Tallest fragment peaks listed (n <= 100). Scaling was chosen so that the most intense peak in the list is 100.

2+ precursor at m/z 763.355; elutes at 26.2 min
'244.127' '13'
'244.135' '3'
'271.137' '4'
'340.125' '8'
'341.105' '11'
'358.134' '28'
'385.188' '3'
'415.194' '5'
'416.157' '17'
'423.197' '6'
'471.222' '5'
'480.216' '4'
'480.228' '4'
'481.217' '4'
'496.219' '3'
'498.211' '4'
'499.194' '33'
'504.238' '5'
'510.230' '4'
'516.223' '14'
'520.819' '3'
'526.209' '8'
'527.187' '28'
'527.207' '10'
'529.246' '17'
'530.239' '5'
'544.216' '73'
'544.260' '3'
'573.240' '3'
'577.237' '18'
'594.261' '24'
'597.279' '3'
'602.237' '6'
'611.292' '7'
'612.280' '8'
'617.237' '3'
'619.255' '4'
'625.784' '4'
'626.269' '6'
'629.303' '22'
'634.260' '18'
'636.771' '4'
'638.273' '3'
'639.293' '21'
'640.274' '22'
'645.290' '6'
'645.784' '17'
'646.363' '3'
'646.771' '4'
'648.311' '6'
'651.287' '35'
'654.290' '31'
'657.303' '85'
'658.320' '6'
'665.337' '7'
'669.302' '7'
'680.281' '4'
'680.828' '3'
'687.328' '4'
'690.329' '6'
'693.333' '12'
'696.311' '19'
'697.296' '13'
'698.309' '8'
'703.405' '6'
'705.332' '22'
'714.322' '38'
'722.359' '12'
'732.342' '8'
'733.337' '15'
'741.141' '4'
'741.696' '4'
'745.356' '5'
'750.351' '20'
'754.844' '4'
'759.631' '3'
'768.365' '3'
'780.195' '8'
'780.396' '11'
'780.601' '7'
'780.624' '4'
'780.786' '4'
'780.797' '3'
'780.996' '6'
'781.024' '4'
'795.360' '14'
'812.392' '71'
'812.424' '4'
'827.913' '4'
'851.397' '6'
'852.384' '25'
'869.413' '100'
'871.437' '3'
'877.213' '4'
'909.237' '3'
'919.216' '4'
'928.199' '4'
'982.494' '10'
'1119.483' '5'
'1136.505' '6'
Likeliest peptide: QNDWIGPPNNNGVT (90%)
Share of listed intensity explained: 56%
Residues the ladder does not order: Q1-D3, P7-N9, N11-T14
Fragment matches: 869.413 y(9), 657.303 b(5), 544.216 b(4), 812.392 y(8), 714.322 b(6), 358.134 b(3), 527.187 b(4)-NH3, 852.384 y(9)-NH3, 594.261 int PPNNNG, 640.274 b(5)-NH3, 629.303 a(5), 639.293 b(5)-H2O, 696.311 b(6)-H2O, 416.157 int NDW, 516.223 a(4), 795.360 y(8)-NH3, 697.296 b(6)-NH3, 341.105 b(3)-NH3, 982.494 y(10), 526.209 b(4)-H2O, 698.309 y(7)-NH3, 340.125 b(3)-H2O, 851.397 y(9)-H2O, 1136.505 b(10), 423.197 int PPNN, 504.238 y(5), 1119.483 b(10)-NH3, 754.844 precursor-NH3++

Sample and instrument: Taxon: Mus musculus. The sample: material: pancreas; extract: endogenous peptide extract. No enzymatic digestion preceded the measurement of these peptides. Instrument: timsTOF HT.